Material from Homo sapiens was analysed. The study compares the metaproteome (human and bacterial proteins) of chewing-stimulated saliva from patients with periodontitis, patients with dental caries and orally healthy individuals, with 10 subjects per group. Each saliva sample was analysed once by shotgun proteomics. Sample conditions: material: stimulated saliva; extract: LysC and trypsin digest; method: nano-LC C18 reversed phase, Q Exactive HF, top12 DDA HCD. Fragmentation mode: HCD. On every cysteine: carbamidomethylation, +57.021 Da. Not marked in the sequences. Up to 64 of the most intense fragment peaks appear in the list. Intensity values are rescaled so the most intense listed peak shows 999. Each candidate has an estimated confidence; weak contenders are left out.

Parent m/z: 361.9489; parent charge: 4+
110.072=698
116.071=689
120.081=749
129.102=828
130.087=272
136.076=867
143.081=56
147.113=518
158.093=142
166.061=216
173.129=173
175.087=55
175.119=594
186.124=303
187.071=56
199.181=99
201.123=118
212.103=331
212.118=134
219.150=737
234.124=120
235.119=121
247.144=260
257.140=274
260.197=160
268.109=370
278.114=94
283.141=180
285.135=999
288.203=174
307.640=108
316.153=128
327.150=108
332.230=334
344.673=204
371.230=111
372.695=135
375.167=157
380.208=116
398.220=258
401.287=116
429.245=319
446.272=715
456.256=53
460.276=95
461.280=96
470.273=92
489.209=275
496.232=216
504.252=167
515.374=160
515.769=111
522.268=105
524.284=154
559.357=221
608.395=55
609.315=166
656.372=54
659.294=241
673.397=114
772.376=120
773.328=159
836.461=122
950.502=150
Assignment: LFHPNYNINGKK
Conf.: 99%
Calculated mass: 1443.7623 Da; Share of listed intensity explained: 47%; Backbone bonds with an ion: 8 of 11; From protein: Complement factor B (CFB, P00751); Protein positions: 554-565; Protein's organism: Homo sapiens; Observed mass: 1443.766 Da; Stretches of unproven order: L1-H3, G10-K11
Marked peaks: y1 147.11 | y3 332.23 | y4 446.27 | y5 559.36 | y6 673.40 | y7 836.46 | y8 950.50 | y9²⁺ 524.28 | b3 398.22 | b5 609.32 | b6 772.38 | y1-H2O 129.10 | y1-NH3 130.09 | y4-NH3 429.25 | y6-NH3 656.37 | y9-NH3²⁺ 515.77 | b3-H2O 380.21 | PNY internal 375.17 | PNYN internal 489.21 | FHPN internal 496.23 | imm(H) 110.07 | imm(F) 120.08 | imm(Y) 136.08